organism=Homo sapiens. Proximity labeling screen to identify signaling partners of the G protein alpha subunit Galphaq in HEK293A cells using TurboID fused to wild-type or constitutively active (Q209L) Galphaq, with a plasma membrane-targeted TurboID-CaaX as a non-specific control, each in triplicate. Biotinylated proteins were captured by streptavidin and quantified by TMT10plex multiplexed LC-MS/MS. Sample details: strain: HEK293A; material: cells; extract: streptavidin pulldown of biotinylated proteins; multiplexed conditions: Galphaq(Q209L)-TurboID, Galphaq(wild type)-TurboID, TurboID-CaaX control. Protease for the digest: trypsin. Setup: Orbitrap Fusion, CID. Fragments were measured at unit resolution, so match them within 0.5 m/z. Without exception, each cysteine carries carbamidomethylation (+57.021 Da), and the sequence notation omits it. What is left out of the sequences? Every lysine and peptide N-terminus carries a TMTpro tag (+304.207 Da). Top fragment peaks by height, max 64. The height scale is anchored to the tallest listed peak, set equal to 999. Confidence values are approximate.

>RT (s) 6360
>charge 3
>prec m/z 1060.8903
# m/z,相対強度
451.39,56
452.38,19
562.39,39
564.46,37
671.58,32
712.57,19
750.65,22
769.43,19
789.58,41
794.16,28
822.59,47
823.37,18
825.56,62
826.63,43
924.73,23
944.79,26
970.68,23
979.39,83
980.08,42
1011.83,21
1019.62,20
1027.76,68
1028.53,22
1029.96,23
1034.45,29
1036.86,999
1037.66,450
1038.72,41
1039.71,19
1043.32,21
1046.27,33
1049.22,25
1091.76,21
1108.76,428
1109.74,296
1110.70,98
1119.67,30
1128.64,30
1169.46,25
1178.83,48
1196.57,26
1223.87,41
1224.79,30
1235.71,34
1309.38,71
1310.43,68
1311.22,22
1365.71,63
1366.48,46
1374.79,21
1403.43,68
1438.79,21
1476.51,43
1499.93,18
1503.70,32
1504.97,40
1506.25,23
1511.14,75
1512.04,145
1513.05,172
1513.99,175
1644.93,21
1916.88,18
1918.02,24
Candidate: no reliable match